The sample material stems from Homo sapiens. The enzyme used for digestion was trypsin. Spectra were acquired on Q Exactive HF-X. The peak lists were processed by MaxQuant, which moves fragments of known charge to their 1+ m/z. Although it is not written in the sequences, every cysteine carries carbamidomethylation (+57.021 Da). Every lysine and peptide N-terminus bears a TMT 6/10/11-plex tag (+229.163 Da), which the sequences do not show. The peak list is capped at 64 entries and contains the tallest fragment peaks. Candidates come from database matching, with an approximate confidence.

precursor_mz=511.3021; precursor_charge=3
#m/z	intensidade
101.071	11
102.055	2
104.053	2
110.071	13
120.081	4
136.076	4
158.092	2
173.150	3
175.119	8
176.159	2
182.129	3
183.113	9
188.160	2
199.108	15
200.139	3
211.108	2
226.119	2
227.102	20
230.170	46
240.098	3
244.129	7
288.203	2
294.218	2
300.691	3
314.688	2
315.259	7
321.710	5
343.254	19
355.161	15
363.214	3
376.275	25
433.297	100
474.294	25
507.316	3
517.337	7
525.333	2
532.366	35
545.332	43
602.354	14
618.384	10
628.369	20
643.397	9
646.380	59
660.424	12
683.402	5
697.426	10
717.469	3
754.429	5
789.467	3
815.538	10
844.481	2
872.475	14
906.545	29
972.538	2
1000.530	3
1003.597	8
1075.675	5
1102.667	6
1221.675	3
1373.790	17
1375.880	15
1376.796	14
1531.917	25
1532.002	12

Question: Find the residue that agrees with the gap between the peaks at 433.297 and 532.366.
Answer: The observed gap, 99.069, agrees with the residue mass of valine (V), 99.068.

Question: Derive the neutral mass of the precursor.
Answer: Computed: 1530.884 Da. Method: (m/z − 1.00728) × 3.

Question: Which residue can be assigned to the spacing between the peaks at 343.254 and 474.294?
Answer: Gap of 131.040 observed, consistent with residue mass 131.040 for methionine (M).

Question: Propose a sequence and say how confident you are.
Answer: IMATPEQVGK (0.99)

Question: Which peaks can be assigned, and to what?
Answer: y1 = 376.275; y2 = 433.297; y3 = 532.366; y4 = 660.424; y5 = 789.467; b1 = 343.254; b2 = 474.294; b3 = 545.332; b4 = 646.380; b6 = 872.475; b7 = 1000.530; y4-NH3 = 643.397; b4-H2O = 628.369; a1 = 315.259; a3 = 517.337; a4 = 618.384; a6 = 844.481; a7 = 972.538; internal TP = 199.108; internal PE = 227.102; internal PEQ = 355.161; Q immonium = 101.071; E immonium = 102.055; M immonium = 104.053; tag ion = 230.170

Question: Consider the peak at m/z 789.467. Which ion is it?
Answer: mz=789.467; ion=y5; description=the last 5 residues (EQVGK), charge 1+

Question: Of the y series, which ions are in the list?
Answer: y1, y2, y3, y4 and y5.

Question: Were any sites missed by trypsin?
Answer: Zero missed sites.